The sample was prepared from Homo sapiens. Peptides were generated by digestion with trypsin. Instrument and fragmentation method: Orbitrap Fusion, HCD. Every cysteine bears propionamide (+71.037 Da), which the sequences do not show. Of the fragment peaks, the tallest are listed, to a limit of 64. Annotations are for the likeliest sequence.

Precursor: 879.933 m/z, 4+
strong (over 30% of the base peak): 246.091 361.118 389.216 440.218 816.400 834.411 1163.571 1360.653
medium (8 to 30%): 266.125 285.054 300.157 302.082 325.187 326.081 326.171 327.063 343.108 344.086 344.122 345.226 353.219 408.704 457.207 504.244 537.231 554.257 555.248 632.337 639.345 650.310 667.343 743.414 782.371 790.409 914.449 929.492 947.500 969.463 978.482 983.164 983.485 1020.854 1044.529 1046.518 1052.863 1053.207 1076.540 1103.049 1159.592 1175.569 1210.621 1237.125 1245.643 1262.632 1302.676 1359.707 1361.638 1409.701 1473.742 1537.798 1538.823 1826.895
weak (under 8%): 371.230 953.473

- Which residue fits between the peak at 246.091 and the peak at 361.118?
  Gap: 115.027 | Match: aspartate (D) | Residue mass: 115.027

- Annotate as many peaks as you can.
  b2 = 246.091, int. HQ = 266.125, int. PLN = 325.187, int. DPL = 326.171, b3-H2O = 343.108, b3-NH3 = 344.086, int. NDN = 344.122, b3 = 361.118, y3 = 389.216, y6-H2O++ = 408.704, int. DPLN = 440.218, int. LNDN = 457.207, y4 = 504.244, int. PLNDN = 554.257, y5 = 632.337, int. PLNDNI = 667.343, y6-H2O = 816.400, y6 = 834.411, y7-H2O = 929.492, y7 = 947.500, y16-NH3++ = 969.463, y17++ = 1046.518, y27+++ = 1052.863, y8 = 1076.540, y18++ = 1103.049, y19++ = 1159.592, y9 = 1163.571, y21-NH3++ = 1237.125, y21++ = 1245.643, y10 = 1262.632, y11 = 1409.701, y25++ = 1473.742, y12 = 1537.798, y15 = 1826.895

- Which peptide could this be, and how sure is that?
  1. NMDPLNDNIATLLHQSSDKFVSELW(ox)KDVDR (90%)

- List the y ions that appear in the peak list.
  y3, y4, y5, y6, y7, y8, y9, y10, y11, y12, y15, y17, y18, y19, y21, y25 and y27.

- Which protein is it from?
  Myosin-9 (MYH9, P35579), residues 588 to 617.

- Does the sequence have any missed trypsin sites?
  2 in total, after K19 and K26.

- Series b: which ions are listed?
  b2 and b3.